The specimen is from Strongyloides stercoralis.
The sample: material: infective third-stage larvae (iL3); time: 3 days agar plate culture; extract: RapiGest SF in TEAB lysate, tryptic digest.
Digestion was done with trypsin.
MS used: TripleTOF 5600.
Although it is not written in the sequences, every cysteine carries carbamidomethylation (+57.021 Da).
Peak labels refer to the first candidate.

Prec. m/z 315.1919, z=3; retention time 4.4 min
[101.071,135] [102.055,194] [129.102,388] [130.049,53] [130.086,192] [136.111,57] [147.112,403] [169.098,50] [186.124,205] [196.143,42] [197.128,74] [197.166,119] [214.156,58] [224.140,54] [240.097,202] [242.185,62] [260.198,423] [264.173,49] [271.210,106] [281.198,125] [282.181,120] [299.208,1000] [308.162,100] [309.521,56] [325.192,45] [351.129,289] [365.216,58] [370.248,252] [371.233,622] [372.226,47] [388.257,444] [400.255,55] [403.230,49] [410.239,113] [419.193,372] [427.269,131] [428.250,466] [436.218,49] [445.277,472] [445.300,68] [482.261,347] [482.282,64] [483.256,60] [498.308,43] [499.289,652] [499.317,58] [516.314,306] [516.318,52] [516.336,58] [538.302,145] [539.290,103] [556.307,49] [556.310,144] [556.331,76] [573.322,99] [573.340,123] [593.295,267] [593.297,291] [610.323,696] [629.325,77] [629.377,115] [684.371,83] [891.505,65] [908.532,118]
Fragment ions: {"y1": 147.112, "y2": 260.198, "y3": 388.257, "y4": 516.314, "b2": 186.124, "b3": 299.208, "b4": 428.250, "b5": 556.310, "b6": 684.371, "y1-H2O": 129.102, "y1-NH3": 130.086, "y2-H2O": 242.185, "y3-H2O": 370.248, "y3-NH3": 371.233, "y4-H2O": 498.308, "y4-NH3": 499.289, "b2-NH3": 169.098, "b3-H2O": 281.198, "b3-NH3": 282.181, "b4-H2O": 410.239, "b5-H2O": 538.302, "b5-NH3": 539.290, "a3": 271.210, "a4": 400.255, "Imm-Q": 101.071, "Imm-E": 102.055}
Rank 1: KGLEQQIK
Assignment confidence: high, 99%
Mods: none | Elemental formula: C41H74N12O13 | Theoretical neutral mass: 942.5498 Da | Precursor error: +4.3 ppm | Bond coverage: 6 of 7